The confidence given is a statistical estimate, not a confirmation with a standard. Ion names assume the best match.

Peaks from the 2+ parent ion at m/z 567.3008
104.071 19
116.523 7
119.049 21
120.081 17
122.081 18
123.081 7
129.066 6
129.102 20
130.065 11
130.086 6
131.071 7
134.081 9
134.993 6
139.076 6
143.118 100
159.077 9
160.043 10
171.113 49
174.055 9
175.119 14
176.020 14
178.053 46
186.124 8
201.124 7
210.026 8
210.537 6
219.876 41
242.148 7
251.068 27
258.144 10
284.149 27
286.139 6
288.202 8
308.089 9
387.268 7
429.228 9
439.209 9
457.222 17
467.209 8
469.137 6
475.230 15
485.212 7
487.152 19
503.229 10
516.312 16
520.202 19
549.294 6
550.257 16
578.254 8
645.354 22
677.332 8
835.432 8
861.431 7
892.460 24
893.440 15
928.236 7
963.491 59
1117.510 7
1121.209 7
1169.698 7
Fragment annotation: 143.12 = a2, 171.11 = b2, 175.12 = y1, 242.15 = b3, 288.20 = y2, 387.27 = y3, 516.31 = y4, 645.35 = y5, 835.43 = y6, 892.46 = y7, 963.49 = y8
Candidate: AVAGW[Trp->Kynurenin]EEVLR
How sure: strong, 90%
Chemical formula: C50H80N14O16
Precursor error: -0.6 ppm
Share of listed intensity explained: 34%
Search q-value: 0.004
Organism: Homo sapiens
Precursor neutral mass: 1132.587 Da
Order not shown by the fragments: A1-V2

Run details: The material is from Homo sapiens. Proteins were subjected to digestion with trypsin. Mass spectrometer Q Exactive HF, fragmentation HCD.